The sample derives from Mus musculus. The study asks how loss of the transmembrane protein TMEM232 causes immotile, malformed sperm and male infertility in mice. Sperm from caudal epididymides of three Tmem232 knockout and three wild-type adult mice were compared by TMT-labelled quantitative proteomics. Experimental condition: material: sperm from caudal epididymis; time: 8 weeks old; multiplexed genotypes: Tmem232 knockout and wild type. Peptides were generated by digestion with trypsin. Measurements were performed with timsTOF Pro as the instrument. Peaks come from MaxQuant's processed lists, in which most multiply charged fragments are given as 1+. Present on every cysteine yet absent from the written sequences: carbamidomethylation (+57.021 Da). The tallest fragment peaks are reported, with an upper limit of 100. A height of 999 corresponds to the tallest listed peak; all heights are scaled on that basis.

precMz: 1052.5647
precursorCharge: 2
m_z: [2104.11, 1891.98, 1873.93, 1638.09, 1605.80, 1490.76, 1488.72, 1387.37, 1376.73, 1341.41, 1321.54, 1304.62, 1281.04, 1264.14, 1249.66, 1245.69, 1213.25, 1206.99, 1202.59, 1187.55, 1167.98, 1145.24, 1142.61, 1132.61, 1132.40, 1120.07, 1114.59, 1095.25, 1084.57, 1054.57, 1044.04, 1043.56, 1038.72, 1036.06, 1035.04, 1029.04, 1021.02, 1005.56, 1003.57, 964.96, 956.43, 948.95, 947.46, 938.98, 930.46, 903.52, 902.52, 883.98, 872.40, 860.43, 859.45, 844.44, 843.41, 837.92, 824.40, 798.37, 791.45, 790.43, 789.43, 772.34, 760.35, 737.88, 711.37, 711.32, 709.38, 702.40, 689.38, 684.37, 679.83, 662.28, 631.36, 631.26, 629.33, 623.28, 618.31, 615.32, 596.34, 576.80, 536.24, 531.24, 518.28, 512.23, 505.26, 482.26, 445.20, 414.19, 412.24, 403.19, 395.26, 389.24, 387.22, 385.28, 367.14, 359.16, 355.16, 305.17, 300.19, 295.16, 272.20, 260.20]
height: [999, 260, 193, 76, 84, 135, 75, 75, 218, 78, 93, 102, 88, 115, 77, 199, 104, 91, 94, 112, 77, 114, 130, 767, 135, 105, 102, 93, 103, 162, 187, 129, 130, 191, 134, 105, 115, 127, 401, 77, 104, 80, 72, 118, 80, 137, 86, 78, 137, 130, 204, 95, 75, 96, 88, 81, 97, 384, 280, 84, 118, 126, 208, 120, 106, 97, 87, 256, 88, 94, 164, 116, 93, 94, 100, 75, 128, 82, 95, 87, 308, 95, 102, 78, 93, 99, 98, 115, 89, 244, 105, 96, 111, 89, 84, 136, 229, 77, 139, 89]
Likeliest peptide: VLSLSNNMIETITGLEELK, probability 99%
Share of listed intensity explained: 42%; Backbone bonds with an ion: 13 of 18; Protein match: Leucine-rich repeat and guanylate kinase domain-containing protein (Lrguk, Q9D5S7); Position in protein: 262-280; Precursor neutral mass: 2103.115 Da; Stretches of unproven order: V1-L2, L4-N6, T13-G14, L18-K19
Ion assignments: y2 (260.20), y3 (389.24), y4 (518.28), y5 (631.36), y7 (789.43), y8 (902.52), y9 (1003.57), y10 (1132.61), y11 (1245.69), y12 (1376.73), y13 (1490.76), y17 (1891.98), b3 (300.19), b8 (859.45), b11 (1202.59), y10-H2O (1114.59), y15-NH3²⁺ (837.92), y17-H2O (1873.93), b6-H2O (596.34), b7-NH3 (711.37), a3 (272.20), prec-H2O²⁺ (1043.56), prec-NH3²⁺ (1044.04), prec (2104.11)